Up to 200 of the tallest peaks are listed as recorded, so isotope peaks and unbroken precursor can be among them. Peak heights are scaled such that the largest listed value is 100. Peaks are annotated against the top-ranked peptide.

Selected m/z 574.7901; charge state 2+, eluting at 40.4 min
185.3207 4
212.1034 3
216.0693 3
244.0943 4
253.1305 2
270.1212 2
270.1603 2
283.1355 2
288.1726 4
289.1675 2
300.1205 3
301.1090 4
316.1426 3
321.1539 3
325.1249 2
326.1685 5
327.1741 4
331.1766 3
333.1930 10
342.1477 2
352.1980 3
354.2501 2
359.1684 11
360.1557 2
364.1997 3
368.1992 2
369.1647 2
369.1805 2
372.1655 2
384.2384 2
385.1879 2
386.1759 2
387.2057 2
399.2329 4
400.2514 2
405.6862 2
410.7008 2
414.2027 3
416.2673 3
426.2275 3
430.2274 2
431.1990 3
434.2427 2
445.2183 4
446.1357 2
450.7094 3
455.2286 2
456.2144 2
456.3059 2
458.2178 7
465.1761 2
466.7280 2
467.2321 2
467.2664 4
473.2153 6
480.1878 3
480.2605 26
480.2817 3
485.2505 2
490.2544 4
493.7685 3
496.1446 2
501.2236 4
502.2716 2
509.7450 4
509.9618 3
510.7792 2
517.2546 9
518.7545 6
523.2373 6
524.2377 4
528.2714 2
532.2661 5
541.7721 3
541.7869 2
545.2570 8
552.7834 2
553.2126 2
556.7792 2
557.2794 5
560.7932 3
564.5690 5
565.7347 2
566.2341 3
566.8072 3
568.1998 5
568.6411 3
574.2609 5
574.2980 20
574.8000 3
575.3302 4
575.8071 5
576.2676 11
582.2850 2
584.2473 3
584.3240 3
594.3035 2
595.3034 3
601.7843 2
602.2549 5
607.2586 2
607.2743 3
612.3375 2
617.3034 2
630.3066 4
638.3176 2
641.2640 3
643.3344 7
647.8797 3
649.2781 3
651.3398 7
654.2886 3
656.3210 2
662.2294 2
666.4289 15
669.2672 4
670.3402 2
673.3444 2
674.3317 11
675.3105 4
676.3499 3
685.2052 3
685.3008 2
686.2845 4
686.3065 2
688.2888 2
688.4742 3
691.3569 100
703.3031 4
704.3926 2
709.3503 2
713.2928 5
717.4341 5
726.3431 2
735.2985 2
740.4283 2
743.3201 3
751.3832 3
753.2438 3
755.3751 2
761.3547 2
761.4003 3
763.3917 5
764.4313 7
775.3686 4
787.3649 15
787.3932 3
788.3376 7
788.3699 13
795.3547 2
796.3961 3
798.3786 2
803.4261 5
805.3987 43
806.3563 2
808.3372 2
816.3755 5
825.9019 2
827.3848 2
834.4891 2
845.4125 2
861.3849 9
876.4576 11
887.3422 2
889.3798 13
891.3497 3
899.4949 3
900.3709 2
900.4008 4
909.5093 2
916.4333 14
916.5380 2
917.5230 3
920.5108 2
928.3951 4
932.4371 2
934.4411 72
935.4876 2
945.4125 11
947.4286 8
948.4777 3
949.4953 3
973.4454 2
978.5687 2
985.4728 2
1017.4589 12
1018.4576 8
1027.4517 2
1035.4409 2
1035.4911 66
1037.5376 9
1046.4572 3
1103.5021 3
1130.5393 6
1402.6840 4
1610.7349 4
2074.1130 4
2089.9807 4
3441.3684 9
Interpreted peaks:
212.1034,int NP
244.0943,int EN
326.1685,b_3-18
333.1930,y_2
359.1684,int PNF
473.2153,int NPNF
480.2605,y_3
594.3035,y_4
674.3317,y_5-17
691.3569,y_5
798.3786,b_7-18
805.3987,y_6
916.4333,y_7-18
934.4411,y_7
1035.4911,y_8
Assignment: ITENPNFWK
How sure: 99%
PTMs: none | Formula: C54H77N13O15 | Matched intensity: 36% | Order not shown by the fragments: W8-K9

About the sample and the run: The biological source of the sample is Adineta vaga. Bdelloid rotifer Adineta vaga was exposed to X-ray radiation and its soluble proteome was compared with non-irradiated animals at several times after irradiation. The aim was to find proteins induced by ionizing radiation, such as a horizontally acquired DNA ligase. Sample conditions: material: whole animal soluble protein extract. Peptides were generated by digestion with trypsin. Which instrument? timsTOF Pro.